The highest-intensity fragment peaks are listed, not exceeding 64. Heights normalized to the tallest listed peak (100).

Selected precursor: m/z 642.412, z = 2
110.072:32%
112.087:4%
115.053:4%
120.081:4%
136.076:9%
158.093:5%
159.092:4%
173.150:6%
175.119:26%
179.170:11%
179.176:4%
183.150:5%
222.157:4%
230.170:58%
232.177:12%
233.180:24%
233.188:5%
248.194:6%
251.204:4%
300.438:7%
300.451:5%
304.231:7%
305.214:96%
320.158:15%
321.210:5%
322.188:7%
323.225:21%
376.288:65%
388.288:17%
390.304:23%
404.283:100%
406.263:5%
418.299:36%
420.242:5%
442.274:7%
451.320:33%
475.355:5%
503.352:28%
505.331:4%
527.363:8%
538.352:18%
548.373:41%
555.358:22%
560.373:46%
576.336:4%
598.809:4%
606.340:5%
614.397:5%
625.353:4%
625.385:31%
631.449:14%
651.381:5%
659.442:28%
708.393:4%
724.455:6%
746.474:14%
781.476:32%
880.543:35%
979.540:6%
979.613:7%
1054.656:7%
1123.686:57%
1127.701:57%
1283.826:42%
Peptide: [+304.2071]-VVGVSSK[+304.2071]
Confidence in the match: near certain
Molecular formula: C45[13C]14H104N10[15N]4O16
Calculated mass: 1282.8106 Da
Explained intensity: 49%
Source protein: Rho GTPase-activating protein 10 (ARHGAP10, A1A4S6)
Organism: Homo sapiens
Peaks accounted for: 305.214 (cleaved tag), 376.288 (a1), 404.283 (b1), 451.320 (y1), 475.355 (a2), 503.352 (b2), 538.352 (y2), 560.373 (b3), 625.385 (y3), 631.449 (a4), 659.442 (b4), 724.455 (y4), 746.474 (b5), 781.476 (y5), 880.543 (y6), 1283.826 (precursor)

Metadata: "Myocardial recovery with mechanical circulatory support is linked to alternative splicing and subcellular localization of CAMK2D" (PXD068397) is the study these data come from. Taxonomy: Homo sapiens. The proteins underwent trypsin digestion. These spectra were measured on Q Exactive HF-X. Processing: isotope clusters collapsed and converted to charge 1; other peaks left as measured.